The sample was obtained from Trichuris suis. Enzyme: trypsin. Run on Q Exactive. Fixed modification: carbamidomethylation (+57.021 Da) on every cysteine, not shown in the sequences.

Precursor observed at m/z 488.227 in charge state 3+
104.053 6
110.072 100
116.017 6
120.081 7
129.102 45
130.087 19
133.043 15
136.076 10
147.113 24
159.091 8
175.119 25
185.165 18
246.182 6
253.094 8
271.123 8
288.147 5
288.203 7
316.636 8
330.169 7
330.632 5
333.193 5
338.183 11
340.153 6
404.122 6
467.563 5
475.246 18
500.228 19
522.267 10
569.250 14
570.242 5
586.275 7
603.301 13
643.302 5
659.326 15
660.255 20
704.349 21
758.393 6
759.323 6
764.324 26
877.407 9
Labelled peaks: 175.12 (y1 +R), 338.18 (y2 +Y), 475.25 (y3 +H), 603.30 (y4 +Q), 704.35 (y5 +T), 288.15 (b2 +MR), 500.23 (b4 +PD), 660.26 (b5 +C), 330.63 (b5++), 759.32 (b6 +V), 586.28 (y4-NH3), 271.12 (b2-NH3), 104.05 (immonium M), 110.07 (immonium H), 133.04 (immonium C(cam)), 136.08 (immonium Y)
Top candidate: MRPDCVTQHYR
Posterior probability: 99%
Alternatives: n/a
Formula: C60H95N21O18S2 | Cleavages seen: 8 of 10 | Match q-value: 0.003 | Protein: Fringe-like glycosyltransferase domain-containing protein (M513_05571, A0A085M8V9) | Residues: 584-594 | Species: Trichuris suis | Neutral mass: 1461.659 Da | Termini: one end was not made by the enzyme